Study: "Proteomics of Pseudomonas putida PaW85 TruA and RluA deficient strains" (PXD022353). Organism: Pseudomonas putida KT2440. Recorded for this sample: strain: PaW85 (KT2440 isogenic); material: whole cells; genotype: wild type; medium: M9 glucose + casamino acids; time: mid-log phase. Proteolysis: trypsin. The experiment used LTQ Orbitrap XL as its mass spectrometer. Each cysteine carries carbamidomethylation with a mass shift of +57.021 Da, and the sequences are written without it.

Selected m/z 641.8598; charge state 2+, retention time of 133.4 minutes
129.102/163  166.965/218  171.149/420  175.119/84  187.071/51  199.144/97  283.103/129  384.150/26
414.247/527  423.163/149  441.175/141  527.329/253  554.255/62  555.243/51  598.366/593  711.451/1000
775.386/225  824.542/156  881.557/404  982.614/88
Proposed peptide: EGNTGILALPAAR (prob. 99%)
Calculated monoisotopic mass: 1281.7041 Da
Error: +0.7 ppm
Explained intensity: 74%
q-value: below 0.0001
Protein: Bifunctional protein GlmU (glmU, Q88BX6)
Residues the ladder does not order: E1-G2, P10-A12
Peak identities:
175.119	y1 +R
414.247	y4 +PAA
527.329	y5 +L
598.366	y6 +A
711.451	y7 +L
824.542	y8 +I
881.557	y9 +G
982.614	y10 +T
187.071	b2 +EG
283.103	b3-H2O
384.150	b4-H2O
441.175	b5-H2O
554.255	b6-H2O
555.243	b6-NH3